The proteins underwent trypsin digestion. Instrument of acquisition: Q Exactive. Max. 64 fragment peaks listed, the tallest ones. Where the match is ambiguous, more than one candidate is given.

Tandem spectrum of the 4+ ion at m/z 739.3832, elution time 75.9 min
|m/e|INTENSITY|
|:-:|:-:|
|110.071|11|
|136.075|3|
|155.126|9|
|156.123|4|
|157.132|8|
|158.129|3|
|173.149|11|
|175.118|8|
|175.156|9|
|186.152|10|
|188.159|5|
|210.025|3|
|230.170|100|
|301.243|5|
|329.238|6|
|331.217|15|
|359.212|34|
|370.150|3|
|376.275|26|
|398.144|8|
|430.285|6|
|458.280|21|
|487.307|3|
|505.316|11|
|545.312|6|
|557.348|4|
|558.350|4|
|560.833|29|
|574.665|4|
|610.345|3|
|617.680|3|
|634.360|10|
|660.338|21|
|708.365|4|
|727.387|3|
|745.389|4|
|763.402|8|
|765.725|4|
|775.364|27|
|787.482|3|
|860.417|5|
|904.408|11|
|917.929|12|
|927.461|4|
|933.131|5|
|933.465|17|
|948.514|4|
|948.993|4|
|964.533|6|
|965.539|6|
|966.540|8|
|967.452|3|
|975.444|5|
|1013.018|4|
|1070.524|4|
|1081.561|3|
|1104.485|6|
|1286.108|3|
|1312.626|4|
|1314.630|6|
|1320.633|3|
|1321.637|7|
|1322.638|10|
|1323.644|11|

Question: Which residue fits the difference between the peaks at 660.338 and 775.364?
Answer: They sit 115.026 apart, and that matches aspartate (D) (residue mass 115.027).

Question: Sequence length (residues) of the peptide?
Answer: 17 residues.

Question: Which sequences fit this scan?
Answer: [+229.1629]-EVSDDEAEEK[+229.1629]EDK[+229.1629]EEEK[+229.1629]
How sure: firm

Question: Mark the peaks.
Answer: [(230.17, "whole tag"), (331.22, "a1+"), (359.21, "b1+"), (376.28, "y1+"), (430.29, "a2+"), (458.28, "b2+"), (487.31, "y2-H2O+"), (505.32, "y2+"), (545.31, "b3+"), (560.83, "y5++"), (574.67, "y8+++"), (617.68, "y9+++"), (634.36, "y3+"), (660.34, "b4+"), (727.39, "y12+++"), (745.39, "y4-H2O+"), (763.40, "y4+"), (765.73, "y13+++"), (775.36, "b5+"), (860.42, "b11++"), (904.41, "b6+"), (917.93, "b12++"), (975.44, "b7+"), (1104.49, "b8+")]

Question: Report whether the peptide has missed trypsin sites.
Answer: Missed cleavage count: 2; located after K10 and K13.

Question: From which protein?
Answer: Heat shock protein HSP 90-alpha (HSP90AA1, P07900), residues 229 to 245.

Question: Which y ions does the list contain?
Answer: y1, y2, y3, y4, y5, y8, y9, y12 and y13.